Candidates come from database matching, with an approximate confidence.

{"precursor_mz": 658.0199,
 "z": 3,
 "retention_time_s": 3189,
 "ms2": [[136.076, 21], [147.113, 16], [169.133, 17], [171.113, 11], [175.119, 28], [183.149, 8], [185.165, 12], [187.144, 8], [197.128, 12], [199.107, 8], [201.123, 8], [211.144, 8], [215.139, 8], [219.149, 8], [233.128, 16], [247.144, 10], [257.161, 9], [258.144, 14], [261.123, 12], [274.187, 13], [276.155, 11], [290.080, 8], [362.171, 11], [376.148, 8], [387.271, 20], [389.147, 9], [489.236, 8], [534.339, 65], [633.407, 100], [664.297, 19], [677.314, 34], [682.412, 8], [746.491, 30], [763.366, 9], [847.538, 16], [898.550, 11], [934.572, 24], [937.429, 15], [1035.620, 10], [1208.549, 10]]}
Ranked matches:
#1 LPYN[+0.9840]STPYTSTIVFLVR (strong, 95%)
Mods: deamidation on N4; Formula: C93H142N20O27; Mass error: +1.3 ppm; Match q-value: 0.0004
Identified fragments: {"imm(Y)": 136.076, "internal TP-CO": 171.113, "y1": 175.119, "a2": 183.149, "internal TI-CO": 187.144, "internal TI-H2O": 197.128, "internal TP": 199.107, "b2": 211.144, "internal TI": 215.139, "internal VF-CO": 219.149, "internal PY-CO": 233.128, "internal VF": 247.144, "y2-NH3": 257.161, "internal PY": 261.123, "y2": 274.187, "internal TPY": 362.171, "internal PYN[+0.9840]": 376.148, "y3": 387.271, "b4": 489.236, "y4": 534.339, "y5": 633.407, "b6": 677.314, "y6": 746.491, "y7": 847.538, "y8": 934.572, "b8": 937.429, "y9": 1035.620, "b11-H2O": 1208.549}

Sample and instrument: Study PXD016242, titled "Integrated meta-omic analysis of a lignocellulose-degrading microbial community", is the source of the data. The digesting enzyme was trypsin. Measured on Q Exactive (HCD).